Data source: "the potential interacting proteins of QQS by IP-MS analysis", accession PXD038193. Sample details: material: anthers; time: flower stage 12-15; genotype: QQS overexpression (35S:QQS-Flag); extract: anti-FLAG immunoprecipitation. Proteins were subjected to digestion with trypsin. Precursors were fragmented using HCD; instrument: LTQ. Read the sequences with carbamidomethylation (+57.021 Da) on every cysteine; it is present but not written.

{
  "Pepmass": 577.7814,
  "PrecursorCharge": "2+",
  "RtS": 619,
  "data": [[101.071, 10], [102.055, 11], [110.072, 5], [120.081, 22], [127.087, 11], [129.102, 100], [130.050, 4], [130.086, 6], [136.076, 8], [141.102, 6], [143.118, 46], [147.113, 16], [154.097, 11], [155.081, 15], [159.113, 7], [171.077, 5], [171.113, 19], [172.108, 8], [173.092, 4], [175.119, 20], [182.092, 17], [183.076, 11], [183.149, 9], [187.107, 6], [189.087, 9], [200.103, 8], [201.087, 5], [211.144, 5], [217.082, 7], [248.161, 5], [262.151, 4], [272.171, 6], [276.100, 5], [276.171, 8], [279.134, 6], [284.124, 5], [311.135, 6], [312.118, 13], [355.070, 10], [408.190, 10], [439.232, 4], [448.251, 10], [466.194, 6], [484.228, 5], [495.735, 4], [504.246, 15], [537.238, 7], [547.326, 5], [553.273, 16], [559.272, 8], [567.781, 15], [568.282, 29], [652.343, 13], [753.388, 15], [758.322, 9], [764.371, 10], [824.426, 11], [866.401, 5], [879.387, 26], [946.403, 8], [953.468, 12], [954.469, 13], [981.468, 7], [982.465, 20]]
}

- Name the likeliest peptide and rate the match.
  FKDNLECTK
Confidence: 99%

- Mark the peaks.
  129.102 [y1-18]; 879.387 [y7]; 120.081 [imm(F)]; 147.113 [y1]; 504.246 [y8^2]; 102.055 [imm(E)]; 764.371 [y6]; 408.190 [y3]; 276.171 [b2]; 537.238 [y4]; 130.086 [y1-17]; 248.161 [y2]; 495.735 [y8-17^2]